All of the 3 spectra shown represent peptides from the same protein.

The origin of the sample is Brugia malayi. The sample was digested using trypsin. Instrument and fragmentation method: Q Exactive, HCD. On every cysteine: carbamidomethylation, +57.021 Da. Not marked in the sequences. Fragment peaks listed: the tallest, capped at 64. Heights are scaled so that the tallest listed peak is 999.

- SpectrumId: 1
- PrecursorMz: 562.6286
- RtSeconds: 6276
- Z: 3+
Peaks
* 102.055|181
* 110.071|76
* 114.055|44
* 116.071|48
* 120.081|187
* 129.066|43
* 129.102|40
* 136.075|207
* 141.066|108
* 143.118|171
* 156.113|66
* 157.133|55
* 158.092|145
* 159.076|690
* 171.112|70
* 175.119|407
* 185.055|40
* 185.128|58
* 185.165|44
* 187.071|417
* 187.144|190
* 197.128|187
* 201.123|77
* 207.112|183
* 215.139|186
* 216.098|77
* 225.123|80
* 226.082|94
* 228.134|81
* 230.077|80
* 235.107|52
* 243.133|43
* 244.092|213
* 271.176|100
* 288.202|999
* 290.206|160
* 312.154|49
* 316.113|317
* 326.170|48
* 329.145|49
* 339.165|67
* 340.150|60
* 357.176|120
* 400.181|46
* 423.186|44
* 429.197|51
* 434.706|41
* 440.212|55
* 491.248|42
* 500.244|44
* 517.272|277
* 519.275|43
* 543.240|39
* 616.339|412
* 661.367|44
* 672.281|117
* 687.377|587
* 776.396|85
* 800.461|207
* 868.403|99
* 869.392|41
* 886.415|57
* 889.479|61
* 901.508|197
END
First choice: DAEINELTIAVNDLR
Chance of being right: 0.99
Explained peaks: 288.202 -> y2, 159.076 -> a2, 687.377 -> y6, 187.071 -> b2, 616.339 -> y5, 175.119 -> y1, 316.113 -> b3, 517.272 -> y4, 244.092 -> internal NE, 800.461 -> y7, 901.508 -> y8, 187.144 -> internal LT-CO, 197.128 -> internal LT-H2O, 215.139 -> internal LT, 102.055 -> immonium E, 143.118 -> internal AV-CO, 158.092 -> y1-NH3, 357.176 -> internal EIN, 672.281 -> b6, 271.176 -> y2-NH3, 868.403 -> b8-H2O, 226.082 -> internal NE-H2O, 228.134 -> internal IN, 225.123 -> internal EI-H2O, 230.077 -> internal ND, 216.098 -> internal NE-CO, 171.112 -> internal AV, 339.165 -> internal EIN-H2O, 185.128 -> internal IA, 886.415 -> b8, 157.133 -> internal IA-CO, 429.197 -> b4, 329.145 -> internal VND, 400.181 -> internal AVND, 500.244 -> y4-NH3, 243.133 -> internal EI, 869.392 -> b8-NH3, 543.240 -> b5

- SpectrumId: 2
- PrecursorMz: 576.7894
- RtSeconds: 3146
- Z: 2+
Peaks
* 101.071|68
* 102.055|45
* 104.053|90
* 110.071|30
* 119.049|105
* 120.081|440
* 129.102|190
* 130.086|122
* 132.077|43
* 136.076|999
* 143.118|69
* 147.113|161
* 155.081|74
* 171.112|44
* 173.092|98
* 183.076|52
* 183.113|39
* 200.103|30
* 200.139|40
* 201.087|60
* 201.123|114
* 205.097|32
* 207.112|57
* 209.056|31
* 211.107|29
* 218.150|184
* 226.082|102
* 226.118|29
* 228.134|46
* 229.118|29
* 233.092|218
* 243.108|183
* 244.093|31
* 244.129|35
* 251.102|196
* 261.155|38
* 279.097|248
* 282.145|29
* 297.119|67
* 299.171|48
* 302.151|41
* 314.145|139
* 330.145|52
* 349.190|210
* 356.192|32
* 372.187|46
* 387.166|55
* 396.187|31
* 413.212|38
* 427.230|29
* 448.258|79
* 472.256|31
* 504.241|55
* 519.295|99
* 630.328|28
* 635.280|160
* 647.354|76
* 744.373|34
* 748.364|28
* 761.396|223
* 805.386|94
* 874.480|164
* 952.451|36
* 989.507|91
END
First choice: YDINQAVMAK
Chance of being right: 0.99
Explained peaks: 136.076 -> immonium Y, 279.097 -> b2, 761.396 -> y7, 349.190 -> y3, 251.102 -> a2, 129.102 -> y1-H2O, 218.150 -> y2, 243.108 -> internal NQ, 874.480 -> y8, 147.113 -> y1, 314.145 -> internal NQA, 130.086 -> y1-NH3, 201.123 -> y2-NH3, 519.295 -> y5, 989.507 -> y9, 104.053 -> immonium M, 448.258 -> y4, 647.354 -> y6, 143.118 -> internal AV-CO, 101.071 -> immonium Q, 299.171 -> internal QAV, 228.134 -> internal IN, 171.112 -> internal AV, 302.151 -> internal AVM, 200.139 -> y2-H2O, 413.212 -> internal NQAV, 744.373 -> y7-NH3, 356.192 -> internal INQ, 200.103 -> internal QA, 427.230 -> internal INQA, 229.118 -> internal DI, 630.328 -> y6-NH3

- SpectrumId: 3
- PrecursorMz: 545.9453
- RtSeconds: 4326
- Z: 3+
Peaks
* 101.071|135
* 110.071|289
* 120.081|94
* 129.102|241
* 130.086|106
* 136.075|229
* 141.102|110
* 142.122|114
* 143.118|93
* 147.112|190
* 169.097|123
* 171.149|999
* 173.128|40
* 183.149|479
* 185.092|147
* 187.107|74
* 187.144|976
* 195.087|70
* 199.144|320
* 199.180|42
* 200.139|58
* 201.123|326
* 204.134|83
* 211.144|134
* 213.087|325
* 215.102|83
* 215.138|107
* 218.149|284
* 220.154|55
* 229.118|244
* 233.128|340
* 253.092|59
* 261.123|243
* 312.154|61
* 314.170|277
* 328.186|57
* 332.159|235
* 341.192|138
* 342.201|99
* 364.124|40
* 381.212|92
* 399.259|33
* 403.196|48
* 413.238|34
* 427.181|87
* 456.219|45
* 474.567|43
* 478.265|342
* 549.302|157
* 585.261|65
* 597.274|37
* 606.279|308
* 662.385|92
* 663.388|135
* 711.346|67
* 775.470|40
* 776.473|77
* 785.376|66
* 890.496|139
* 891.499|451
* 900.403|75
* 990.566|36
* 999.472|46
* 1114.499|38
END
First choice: TIPLPDVDSIEDHGK
Chance of being right: 0.99
Explained peaks: 187.144 -> a2, 606.279 -> y11++, 110.071 -> immonium H, 129.102 -> y1-H2O, 147.112 -> y1, 341.192 -> y3, 215.138 -> b2, 130.086 -> y1-NH3, 427.181 -> internal PDVD, 204.134 -> y2, 900.403 -> y8, 187.107 -> y2-NH3, 711.346 -> y13++, 785.376 -> y7, 585.261 -> y5, 312.154 -> internal PDV, 999.472 -> y9, 456.219 -> y4, 474.567 -> y13+++, 1114.499 -> y10, 597.274 -> y11-H2O++
Likely co-fragmented peptide: VVDLLAPYAK [z=2] - 199.144 -> b2, 218.149 -> y2, 314.170 -> b3, 381.212 -> y3, 478.265 -> y4, 549.302 -> y5, 662.385 -> y6, 775.470 -> y7, 890.496 -> y8

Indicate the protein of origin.
Bm7540 (Bm1_35060, A0A0H5SLJ5).

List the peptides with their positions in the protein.
TIPLPDVDSIEDHGK (102-116), YDINQAVMAK (136-145), DAEINELTIAVNDLR (146-160).

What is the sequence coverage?
They cover 40 of 278 residues (14%).